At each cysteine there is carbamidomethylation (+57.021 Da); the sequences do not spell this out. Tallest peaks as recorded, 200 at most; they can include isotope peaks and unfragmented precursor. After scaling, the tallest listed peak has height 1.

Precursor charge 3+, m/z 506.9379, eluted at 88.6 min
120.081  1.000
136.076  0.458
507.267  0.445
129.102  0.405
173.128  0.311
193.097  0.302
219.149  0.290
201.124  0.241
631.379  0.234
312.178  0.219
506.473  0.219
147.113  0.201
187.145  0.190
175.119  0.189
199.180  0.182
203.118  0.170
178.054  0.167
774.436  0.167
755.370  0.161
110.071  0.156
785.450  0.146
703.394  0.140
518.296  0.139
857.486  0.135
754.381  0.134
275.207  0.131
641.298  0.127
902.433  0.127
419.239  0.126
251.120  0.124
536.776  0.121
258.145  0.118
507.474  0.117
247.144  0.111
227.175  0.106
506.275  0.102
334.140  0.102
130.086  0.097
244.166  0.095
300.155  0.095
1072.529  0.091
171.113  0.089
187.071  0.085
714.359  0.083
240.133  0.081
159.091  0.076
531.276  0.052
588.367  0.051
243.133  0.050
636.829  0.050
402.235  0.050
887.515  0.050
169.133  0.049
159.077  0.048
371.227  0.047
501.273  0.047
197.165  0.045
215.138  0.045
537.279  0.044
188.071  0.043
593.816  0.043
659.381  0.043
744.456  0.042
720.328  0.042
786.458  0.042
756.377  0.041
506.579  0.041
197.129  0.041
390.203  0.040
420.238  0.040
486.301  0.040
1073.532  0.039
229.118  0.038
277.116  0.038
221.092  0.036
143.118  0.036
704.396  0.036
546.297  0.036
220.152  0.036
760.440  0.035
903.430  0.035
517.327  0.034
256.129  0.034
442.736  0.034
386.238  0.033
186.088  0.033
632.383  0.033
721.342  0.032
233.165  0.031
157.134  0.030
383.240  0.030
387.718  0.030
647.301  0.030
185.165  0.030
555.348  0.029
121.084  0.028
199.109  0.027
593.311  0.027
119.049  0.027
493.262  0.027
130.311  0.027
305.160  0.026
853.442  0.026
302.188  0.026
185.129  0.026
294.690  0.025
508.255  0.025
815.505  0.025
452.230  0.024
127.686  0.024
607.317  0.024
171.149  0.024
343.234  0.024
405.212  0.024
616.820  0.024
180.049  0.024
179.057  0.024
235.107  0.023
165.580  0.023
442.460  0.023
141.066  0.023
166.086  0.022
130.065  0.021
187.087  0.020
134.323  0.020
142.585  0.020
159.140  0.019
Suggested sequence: VFSLGLFSHEGPTK
Confidence: 99%
Elemental formula: C71H107N17O20
Monoisotopic mass: 1517.7878 Da
Explained intensity: 31%
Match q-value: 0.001
Peak labels:
- 120.081: imm. F
- 129.102: y1-H2O
- 219.149: a2
- 147.113: y1
- 755.370: y7
- 110.071: imm. H
- 902.433: y8
- 536.776: y10++
- 258.145: internal SLG
- 247.144: b2
- 130.086: y1-NH3
- 1072.529: y10
- 240.133: internal SLG-H2O
- 531.276: y5
- 636.829: y12++
- 402.235: y4
- 371.227: internal SLGL
- 537.279: y10++ iso1
- 756.377: y7 iso1
- 1073.532: y10 iso1
- 220.152: a2 iso1
- 903.430: y8 iso1
- 256.129: internal GPT
- 121.084: imm. F iso1
- 593.311: y11++
- 405.212: internal FSLG

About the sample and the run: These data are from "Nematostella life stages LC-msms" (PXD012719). Species: Nematostella vectensis. Proteolysis was carried out with trypsin. Measured on Q Exactive (HCD).